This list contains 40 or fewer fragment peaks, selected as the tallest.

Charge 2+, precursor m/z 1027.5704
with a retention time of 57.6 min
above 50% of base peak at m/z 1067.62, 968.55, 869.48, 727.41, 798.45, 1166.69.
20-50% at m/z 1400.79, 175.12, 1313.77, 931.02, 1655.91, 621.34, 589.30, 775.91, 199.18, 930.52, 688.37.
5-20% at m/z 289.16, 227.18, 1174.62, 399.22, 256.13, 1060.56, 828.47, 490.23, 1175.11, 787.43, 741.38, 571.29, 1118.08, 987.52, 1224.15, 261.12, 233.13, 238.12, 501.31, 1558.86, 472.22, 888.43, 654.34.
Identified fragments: 1067.62 = y(11); 968.55 = y(10); 869.48 = y(9); 727.41 = y(7); 798.45 = y(8); 1166.69 = y(12); 1400.79 = y(14); 175.12 = y(1); 1313.77 = y(13); 1655.91 = y(17); 589.30 = internal PGTSFV; 199.18 = a(2); 227.18 = b(2); 399.22 = b(4); 256.13 = internal PGT; 828.47 = y(17)++; 490.23 = internal PGTSF; 741.38 = b(8); 987.52 = b(10); 238.12 = internal PGT-H2O; 501.31 = y(5); 1558.86 = y(16); 654.34 = b(7)
Peptide matches:
* LLGDPGTSFVVVAAPEAAALR (confident, 99%)
PTMs: none
Precursor error: +2.7 ppm
Matched intensity: 74%
Cleavages seen: 13 of 20
Protein's organism: Frankia alni
Residues whose order the peaks leave open: G3-D4, G6-T7, P15-E16, A17-L20

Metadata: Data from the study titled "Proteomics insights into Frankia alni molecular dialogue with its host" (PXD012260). The biological source of the sample is Frankia alni ACN14a. Experimental condition: strain: ACN14a. Enzyme: trypsin. Spectra were acquired on Q Exactive.